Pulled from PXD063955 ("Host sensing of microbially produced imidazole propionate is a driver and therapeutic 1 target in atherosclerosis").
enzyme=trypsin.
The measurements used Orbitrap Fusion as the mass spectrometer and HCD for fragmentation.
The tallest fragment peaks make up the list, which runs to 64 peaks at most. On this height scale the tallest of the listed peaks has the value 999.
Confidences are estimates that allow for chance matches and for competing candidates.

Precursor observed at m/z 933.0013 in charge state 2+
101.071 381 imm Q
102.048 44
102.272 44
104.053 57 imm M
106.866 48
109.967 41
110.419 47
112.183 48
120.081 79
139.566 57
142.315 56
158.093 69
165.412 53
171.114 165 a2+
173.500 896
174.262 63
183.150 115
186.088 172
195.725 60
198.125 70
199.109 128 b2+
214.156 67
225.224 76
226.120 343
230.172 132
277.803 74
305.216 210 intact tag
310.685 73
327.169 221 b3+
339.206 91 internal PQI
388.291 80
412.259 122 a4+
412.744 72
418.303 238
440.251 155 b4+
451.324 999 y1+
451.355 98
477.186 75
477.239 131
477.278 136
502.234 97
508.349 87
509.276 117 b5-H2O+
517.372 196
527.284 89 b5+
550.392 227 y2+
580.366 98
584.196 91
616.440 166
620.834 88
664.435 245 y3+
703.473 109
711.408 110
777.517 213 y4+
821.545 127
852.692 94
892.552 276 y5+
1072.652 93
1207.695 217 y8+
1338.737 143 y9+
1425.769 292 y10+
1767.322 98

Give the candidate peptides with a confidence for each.
TPQISMSDIDLNVK[+304.2071]
Confidence: 0.99